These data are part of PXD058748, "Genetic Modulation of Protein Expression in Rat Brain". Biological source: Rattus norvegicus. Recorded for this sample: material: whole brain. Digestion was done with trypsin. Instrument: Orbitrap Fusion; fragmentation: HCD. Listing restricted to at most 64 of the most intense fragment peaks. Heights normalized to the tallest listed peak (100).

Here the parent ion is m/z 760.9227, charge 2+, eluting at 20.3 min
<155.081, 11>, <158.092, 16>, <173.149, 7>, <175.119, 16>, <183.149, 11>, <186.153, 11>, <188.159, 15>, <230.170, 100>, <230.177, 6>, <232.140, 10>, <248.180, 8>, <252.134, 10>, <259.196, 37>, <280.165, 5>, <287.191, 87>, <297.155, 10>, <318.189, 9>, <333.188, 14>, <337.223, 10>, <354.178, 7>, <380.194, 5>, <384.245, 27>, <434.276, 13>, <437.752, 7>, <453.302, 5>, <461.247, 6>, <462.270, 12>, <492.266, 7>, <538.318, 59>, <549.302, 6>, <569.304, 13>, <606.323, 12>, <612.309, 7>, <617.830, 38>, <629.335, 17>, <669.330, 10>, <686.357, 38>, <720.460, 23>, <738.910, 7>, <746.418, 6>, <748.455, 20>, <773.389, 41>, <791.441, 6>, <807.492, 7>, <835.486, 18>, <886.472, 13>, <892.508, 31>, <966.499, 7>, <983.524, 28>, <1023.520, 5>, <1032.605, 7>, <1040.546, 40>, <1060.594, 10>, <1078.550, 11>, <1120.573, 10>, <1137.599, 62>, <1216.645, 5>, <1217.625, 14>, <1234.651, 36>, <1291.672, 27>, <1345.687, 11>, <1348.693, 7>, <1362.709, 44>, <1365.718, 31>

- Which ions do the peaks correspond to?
  y1+ +R 175.119; y2+ +G 232.140; y3+ +T 333.188; y4+ +Q 461.247; y6+ +PA 629.335; y7+ +G 686.357; y8+ +S 773.389; y9+ +L 886.472; y10+ +P 983.524; y10++ 492.266; y11+ +G 1040.546; y12+ +P 1137.599; y12++ 569.304; y13+ +P 1234.651; y13++ 617.830; b1+ +[+229.1629]-G 287.191; b2+ +P 384.245; b4+ +PG 538.318; b6+ +PL 748.455; b7+ +S 835.486; b8+ +G 892.508; b10+ +PA 1060.594; y1-NH3+ 158.092; y6-NH3+ 612.309; y7-NH3+ 669.330; y10-NH3+ 966.499; y11-NH3+ 1023.520; y12-NH3+ 1120.573; y13-H2O+ 1216.645; y13-NH3+ 1217.625; a1+ 259.196; a3+ 453.302; a6+ 720.460; a7+ 807.492; a10+ 1032.605; internal PG 155.081; internal PPG 252.134; internal PAQ 297.155; internal GPAQ 354.178; internal PPGPL 462.270; internal PPGPLS 549.302; tag ion 230.170

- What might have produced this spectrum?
  [+229.1629]-GPPGPLSGPAQTGR
Confidence: almost certain
Other possibilities: -

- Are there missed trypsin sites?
  Zero.

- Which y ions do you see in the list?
  y1, y2, y3, y4, y6, y7, y8, y9, y10, y11, y12 and y13.